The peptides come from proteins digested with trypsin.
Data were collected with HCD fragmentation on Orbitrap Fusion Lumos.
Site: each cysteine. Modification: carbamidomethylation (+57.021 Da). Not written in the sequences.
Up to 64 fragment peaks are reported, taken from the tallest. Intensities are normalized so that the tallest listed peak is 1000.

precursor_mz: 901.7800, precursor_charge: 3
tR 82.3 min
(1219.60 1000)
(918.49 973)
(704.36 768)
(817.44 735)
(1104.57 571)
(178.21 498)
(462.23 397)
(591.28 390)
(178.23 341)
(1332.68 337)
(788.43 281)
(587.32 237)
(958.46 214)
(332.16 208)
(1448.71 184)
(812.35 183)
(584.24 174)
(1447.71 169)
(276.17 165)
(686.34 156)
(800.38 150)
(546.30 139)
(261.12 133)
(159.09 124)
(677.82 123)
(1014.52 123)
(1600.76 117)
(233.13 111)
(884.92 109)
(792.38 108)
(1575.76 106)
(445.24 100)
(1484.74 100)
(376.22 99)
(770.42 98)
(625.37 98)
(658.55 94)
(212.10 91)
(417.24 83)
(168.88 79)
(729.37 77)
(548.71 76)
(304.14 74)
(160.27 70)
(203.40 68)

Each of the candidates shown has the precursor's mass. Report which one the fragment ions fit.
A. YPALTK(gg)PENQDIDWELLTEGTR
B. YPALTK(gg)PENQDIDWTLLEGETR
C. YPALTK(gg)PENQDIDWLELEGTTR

Answer: B, YPALTK(gg)PENQDIDWTLLEGETR.

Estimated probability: 99%
Fragment ions: 159.09 imm W | 233.13 a(2) | 261.12 b(2) | 276.17 y(2) | 332.16 b(3) | 445.24 b(4) | 462.23 y(4) | 584.24 int(PENQD) | 591.28 y(5) | 625.37 int(PALTK(gg)) | 677.82 b(11)-NH3++ | 686.34 b(11)++ | 704.36 y(6) | 770.42 b(6)-H2O | 788.43 b(6) | 800.38 b(13)++ | 817.44 y(7) | 884.92 b(14)-NH3++ | 918.49 y(8) | 958.46 y(16)++ | 1014.52 b(8) | 1104.57 y(9) | 1219.60 y(10) | 1332.68 y(11) | 1447.71 y(12) | 1448.71 y(12) isotope | 1484.74 b(12) | 1575.76 y(13)